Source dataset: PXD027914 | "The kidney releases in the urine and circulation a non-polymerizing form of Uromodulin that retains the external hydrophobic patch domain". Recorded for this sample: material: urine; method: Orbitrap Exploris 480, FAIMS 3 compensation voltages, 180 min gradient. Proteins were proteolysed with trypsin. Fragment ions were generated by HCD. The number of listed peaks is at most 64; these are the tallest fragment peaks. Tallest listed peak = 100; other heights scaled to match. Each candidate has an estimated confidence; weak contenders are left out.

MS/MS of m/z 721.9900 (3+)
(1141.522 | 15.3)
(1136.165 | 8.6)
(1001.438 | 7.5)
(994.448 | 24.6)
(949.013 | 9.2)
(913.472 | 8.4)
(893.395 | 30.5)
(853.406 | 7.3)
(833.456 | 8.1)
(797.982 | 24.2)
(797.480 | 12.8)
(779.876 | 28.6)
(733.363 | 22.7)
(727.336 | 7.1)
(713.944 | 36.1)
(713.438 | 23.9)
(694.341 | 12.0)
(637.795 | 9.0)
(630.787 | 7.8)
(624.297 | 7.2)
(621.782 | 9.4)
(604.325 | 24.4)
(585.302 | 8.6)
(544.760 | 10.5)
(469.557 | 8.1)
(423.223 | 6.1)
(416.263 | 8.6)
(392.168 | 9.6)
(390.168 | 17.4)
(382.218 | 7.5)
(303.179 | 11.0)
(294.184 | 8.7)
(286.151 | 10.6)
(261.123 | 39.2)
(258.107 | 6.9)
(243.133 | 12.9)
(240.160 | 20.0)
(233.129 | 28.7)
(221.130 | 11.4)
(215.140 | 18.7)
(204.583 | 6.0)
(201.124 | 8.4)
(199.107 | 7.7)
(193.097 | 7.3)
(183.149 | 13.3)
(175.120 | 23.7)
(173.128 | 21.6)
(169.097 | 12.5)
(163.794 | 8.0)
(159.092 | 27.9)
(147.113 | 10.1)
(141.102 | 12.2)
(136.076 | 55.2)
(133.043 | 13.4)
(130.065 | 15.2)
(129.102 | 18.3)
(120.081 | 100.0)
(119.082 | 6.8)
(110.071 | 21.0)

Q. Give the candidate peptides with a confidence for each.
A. IEPYMPYEFTC[Carbamidomethyl]EGMLQR
Reliability: very strong, 99%
Also possible: none close

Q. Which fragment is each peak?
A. 120.081 = imm F | 133.043 = imm C(cam) | 136.076 = imm Y | 175.120 = y1+ | 215.140 = a2+ | 243.133 = b2+ | 286.151 = y2-NH3+ | 303.179 = y2+ | 390.168 = internal EPY | 416.263 = y3+ | 604.325 = y5+ | 733.363 = y6+ | 893.395 = y7+ | 994.448 = y8+ | 1141.522 = y9+

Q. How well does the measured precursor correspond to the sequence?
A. Compared with the calculated m/z (721.9898), the error amounts to +0.3 ppm.

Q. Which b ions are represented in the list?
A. b2.

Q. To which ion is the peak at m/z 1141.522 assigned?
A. The peak at m/z 1141.522 is the ion y9+, which here means the last 9 residues (FTCEGMLQR), charge 1+.

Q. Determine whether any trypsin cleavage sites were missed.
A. Zero.